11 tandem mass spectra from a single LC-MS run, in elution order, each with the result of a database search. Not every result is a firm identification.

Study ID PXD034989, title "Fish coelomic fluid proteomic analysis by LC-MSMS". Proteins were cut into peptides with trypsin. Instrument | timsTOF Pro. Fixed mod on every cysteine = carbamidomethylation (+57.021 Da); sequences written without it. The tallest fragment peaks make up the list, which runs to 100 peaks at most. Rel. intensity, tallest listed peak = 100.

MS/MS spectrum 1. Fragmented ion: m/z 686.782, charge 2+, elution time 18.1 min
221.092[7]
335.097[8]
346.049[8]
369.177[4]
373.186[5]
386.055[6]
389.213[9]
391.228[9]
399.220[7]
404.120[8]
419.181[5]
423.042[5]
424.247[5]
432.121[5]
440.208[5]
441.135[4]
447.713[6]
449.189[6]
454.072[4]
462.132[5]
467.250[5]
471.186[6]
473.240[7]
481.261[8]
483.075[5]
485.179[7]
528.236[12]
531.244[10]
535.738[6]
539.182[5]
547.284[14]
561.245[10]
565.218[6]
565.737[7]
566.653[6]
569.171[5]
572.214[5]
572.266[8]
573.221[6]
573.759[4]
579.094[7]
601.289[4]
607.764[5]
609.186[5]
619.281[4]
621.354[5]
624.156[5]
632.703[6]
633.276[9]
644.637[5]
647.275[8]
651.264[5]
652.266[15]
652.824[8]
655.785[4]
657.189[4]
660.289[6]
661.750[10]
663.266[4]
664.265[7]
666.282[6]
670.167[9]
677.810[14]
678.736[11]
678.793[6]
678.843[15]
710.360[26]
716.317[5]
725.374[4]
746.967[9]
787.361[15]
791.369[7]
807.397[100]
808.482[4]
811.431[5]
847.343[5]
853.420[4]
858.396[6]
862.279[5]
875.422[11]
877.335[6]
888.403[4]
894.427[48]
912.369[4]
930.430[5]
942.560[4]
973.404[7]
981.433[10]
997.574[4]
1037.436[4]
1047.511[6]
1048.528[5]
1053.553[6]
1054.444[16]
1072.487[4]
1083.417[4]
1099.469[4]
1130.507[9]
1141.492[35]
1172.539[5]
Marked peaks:
y3: 389.213
y8^2: 447.713
y4-NH3: 473.240
y5: 547.284
y11^2: 651.264
y7: 807.397
y8: 894.427
y9-NH3: 1037.436
y9: 1054.444
b10: 1083.417
y10: 1141.492
Proposed sequence: ACSCSPYGTVDR
Confidence in the match: 0.99

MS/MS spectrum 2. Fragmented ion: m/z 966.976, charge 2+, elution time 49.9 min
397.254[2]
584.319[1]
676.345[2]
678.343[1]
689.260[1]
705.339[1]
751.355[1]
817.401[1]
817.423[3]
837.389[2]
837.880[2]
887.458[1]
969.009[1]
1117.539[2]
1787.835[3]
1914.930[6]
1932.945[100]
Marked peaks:
y3: 397.254
b7: 817.423
b14^2: 837.389
parent: 1932.945
Proposed sequence: YPGSWLLHCHVADHIK
Confidence in the match: 0.60
Competing matches: something else (confidence 0.40)

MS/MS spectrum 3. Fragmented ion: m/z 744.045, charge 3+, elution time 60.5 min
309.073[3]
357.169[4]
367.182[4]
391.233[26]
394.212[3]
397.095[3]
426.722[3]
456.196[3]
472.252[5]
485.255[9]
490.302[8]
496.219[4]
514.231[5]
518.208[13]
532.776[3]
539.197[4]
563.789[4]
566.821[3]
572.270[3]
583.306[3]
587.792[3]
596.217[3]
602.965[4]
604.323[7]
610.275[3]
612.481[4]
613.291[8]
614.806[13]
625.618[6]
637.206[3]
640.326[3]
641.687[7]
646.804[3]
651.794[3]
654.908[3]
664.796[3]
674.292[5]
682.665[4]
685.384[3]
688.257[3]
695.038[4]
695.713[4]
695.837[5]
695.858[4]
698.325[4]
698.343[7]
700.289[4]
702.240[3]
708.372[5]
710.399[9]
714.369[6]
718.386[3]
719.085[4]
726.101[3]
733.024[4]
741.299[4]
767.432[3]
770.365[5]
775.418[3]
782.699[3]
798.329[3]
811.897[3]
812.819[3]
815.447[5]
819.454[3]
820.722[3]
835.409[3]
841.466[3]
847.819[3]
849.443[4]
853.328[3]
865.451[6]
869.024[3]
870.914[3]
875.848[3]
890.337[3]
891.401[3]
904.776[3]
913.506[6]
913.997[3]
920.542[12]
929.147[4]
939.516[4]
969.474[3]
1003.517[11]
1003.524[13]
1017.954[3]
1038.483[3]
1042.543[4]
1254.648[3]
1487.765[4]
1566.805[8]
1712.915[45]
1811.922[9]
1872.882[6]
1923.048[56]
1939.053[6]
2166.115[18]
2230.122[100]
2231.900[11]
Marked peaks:
y3: 391.233
int. KPMQ: 485.255
y4: 490.302
int. PGMID: 514.231
b4: 518.208
y17^3: 641.687
y12^2: 695.858
int. PKPMQK: 710.399
y7: 849.443
b15^2: 870.914
y16^2: 913.506
y9: 1003.524
y13: 1487.765
y15: 1712.915
y17: 1923.048
parent: 2230.122
Proposed sequence: M(ox)CPLPKPMQKPGMIDVPFK
Confidence in the match: 0.99

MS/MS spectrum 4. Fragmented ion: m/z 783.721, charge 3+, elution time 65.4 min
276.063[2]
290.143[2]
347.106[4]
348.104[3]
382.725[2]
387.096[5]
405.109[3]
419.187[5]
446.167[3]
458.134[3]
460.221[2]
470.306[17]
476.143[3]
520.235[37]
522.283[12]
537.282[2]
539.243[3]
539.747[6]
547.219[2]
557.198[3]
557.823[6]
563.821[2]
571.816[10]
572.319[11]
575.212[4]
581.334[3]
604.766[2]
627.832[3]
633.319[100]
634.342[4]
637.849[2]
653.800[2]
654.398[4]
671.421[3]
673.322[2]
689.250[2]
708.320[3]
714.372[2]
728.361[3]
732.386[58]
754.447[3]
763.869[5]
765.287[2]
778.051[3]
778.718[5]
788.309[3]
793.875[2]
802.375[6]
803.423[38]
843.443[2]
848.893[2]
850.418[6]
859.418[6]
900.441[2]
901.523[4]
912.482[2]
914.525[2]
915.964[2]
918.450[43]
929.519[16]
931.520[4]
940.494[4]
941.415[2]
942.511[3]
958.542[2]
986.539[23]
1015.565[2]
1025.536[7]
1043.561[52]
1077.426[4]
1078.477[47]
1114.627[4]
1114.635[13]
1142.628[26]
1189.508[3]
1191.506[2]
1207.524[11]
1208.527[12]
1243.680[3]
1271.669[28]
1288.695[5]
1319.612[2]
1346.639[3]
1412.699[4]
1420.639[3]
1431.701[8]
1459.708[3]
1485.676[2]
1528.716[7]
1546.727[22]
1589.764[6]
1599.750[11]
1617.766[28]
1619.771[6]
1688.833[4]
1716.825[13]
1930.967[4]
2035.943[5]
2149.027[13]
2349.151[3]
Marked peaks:
int. CD: 276.063
y2: 290.143
b7-H2O^2: 382.725
int. ECD-H2O: 387.096
int. ECD: 405.109
y3: 419.187
int. GVEC: 446.167
int. PSQF: 460.221
b4: 470.306
int. ECDA: 476.143
y4: 520.235
b10^2: 522.283
y9^2: 539.747
b11^2: 571.816
b11^2 isotope: 572.319
b12-NH3^2: 627.832
y5: 633.319
y11^2: 653.800
y6-H2O: 714.372
y6: 732.386
parent-NH3^3: 778.051
y7: 803.423
y8-H2O: 900.441
a8: 901.523
y8: 918.450
b8: 929.519
a9: 958.542
b9: 986.539
a10: 1015.565
b10: 1043.561
y9: 1078.477
a11: 1114.635
b11: 1142.628
y10-H2O: 1189.508
y10: 1207.524
y10 isotope: 1208.527
a12: 1243.680
b12: 1271.669
y13: 1420.639
b13: 1431.701
b14-H2O: 1528.716
b14: 1546.727
a15: 1589.764
b15-H2O: 1599.750
b15: 1617.766
a16: 1688.833
b16: 1716.825
b18: 1930.967
y18: 2035.943
y19: 2149.027
parent: 2349.151
Proposed sequence: SLLRPSQFGGVECDAVLTEDR
Confidence in the match: 0.99

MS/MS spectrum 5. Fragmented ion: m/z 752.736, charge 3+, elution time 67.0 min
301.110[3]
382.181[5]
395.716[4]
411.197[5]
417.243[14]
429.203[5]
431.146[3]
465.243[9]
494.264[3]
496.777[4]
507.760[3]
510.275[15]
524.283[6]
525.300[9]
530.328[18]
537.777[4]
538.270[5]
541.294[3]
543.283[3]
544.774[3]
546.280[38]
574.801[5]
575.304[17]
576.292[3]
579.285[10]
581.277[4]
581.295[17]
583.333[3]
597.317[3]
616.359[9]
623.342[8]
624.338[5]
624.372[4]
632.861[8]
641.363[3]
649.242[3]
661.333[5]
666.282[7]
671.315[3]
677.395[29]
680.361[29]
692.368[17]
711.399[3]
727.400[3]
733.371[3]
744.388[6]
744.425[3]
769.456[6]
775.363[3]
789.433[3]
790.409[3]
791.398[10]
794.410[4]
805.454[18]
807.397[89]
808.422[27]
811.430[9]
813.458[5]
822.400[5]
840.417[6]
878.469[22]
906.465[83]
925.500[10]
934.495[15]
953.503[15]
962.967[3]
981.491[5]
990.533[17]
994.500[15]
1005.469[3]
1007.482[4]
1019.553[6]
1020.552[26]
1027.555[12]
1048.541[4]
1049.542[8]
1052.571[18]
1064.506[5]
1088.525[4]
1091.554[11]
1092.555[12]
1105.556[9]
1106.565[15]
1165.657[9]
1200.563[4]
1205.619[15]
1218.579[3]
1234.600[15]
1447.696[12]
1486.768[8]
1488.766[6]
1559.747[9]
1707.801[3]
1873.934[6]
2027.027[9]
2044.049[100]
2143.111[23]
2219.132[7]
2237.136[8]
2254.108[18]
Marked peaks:
y4: 494.264
b6-H2O: 524.283
y9^2: 546.280
y5: 581.295
b12^2: 583.333
b7-NH3: 624.338
b7: 641.363
y6: 680.361
y13^2: 744.388
y7-CH4SO: 744.425
b8: 769.456
y7-H2O: 790.409
y7-NH3: 791.398
y7: 808.422
y8: 994.500
y9-CH4SO: 1027.555
b11: 1052.571
y9: 1091.554
y9 isotope: 1092.555
b12: 1165.657
y19-NH3: 2027.027
y19: 2044.049
y20: 2143.111
Proposed sequence: IVGGNTVKPGEIPWQVSLM(ox)SK
Confidence in the match: 0.99

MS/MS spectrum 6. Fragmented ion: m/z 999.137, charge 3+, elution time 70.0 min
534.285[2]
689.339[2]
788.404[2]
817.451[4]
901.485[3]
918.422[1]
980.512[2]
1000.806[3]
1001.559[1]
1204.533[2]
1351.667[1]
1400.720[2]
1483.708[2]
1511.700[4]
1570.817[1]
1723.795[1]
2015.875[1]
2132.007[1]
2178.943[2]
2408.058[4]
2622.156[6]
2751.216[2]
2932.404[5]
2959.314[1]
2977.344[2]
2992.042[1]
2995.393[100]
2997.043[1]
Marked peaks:
b4: 534.285
y7: 817.451
y8: 980.512
b11: 1351.667
a12: 1483.708
b12: 1511.700
b14: 1723.795
b16: 2015.875
b17: 2178.943
parent: 2995.393
Proposed sequence: KLEYGSM(ox)LIYHCPDEYYPYPALTR
Confidence in the match: 0.90

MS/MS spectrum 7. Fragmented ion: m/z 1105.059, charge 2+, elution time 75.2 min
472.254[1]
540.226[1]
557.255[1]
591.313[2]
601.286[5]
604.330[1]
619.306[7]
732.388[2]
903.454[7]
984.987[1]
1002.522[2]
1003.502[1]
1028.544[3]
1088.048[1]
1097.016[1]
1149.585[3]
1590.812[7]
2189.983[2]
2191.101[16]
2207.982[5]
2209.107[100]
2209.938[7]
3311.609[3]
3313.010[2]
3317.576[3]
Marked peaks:
b4-H2O: 472.254
a5: 591.313
y6: 604.330
b5: 619.306
y8: 732.388
y10: 903.454
y11: 1002.522
y12: 1149.585
y17: 1590.812
parent: 2209.107
Proposed sequence: QLTFEPSSGIFVGNAGGTGLEK
Confidence in the match: 0.90

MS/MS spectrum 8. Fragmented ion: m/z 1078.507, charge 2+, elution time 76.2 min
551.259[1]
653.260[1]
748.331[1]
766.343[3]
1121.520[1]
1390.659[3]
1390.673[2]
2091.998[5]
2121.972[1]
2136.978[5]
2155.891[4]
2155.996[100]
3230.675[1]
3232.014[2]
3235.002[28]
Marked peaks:
y5: 551.259
b6: 653.260
b7-H2O: 748.331
b7: 766.343
y11: 1121.520
y14: 1390.659
parent: 2155.996
Proposed sequence: M(ox)GTSIM(ox)LPTAGGDLDISSAMR
Confidence in the match: 0.60
Competing matches: something else (confidence 0.40)

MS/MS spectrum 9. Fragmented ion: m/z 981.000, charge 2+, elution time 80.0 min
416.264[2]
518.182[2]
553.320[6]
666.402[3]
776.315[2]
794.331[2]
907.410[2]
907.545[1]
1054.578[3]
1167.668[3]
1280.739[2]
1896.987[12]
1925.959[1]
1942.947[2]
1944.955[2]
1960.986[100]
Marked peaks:
y3: 416.264
b5: 518.182
y4: 553.320
y5: 666.402
b7-H2O: 776.315
b7: 794.331
b8: 907.410
y7: 907.545
y8: 1054.578
y9: 1167.668
y10: 1280.739
parent: 1960.986
Proposed sequence: DSNNSYLIM(ox)QILHLQR
Confidence in the match: 0.99

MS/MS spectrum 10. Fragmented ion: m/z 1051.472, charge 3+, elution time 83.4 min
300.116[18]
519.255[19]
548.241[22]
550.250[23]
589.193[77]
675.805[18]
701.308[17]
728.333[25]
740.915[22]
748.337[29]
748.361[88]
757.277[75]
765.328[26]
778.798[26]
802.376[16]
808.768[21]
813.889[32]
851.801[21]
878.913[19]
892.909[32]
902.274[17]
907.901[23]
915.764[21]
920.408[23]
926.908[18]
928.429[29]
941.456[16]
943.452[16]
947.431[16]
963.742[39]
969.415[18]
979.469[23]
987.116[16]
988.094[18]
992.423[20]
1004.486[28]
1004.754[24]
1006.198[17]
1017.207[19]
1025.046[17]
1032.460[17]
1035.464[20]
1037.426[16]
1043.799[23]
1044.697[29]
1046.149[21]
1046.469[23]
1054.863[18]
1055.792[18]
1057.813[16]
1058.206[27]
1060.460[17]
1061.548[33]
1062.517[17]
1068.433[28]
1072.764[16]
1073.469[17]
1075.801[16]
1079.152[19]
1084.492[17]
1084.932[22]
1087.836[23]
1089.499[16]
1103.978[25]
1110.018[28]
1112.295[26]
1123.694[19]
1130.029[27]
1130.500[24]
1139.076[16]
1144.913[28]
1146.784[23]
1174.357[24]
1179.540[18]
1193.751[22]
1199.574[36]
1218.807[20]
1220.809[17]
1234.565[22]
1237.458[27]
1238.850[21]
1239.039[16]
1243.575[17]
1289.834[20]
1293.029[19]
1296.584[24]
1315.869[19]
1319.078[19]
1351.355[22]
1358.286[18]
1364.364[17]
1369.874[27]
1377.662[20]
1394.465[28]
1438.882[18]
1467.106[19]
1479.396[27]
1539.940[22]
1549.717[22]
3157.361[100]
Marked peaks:
b5: 589.193
y7: 748.361
b7: 757.277
y16^2: 892.909
y17^2: 928.429
y21-H2O^2: 1084.492
y11: 1296.584
Proposed sequence: CEPDSPAPLGATTACLGGTCQLFGCDGVLK
Confidence in the match: 0.60
Competing matches: something else (confidence 0.40)

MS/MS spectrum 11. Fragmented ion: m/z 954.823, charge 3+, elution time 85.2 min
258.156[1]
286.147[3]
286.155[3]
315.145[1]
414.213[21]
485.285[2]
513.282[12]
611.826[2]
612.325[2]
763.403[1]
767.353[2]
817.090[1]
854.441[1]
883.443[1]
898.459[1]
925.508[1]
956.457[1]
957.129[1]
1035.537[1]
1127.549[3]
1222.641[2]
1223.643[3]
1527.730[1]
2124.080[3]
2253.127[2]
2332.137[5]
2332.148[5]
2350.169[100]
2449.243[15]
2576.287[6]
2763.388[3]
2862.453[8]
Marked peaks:
a2: 258.156
y5^2: 286.147
b2: 286.155
int. WQ: 315.145
b3: 414.213
a4: 485.285
b4: 513.282
y11^2: 611.826
y11^2 isotope: 612.325
y23^3: 817.090
y16^2: 898.459
y8: 925.508
y11: 1222.641
y11 isotope: 1223.643
y20: 2124.080
y21: 2253.127
b22-NH3: 2332.148
y22: 2350.169
y23: 2449.243
y25: 2763.388
parent: 2862.453
Proposed sequence: VWQVPEGGLTETLTEPEAILQGHTEK
Confidence in the match: 0.90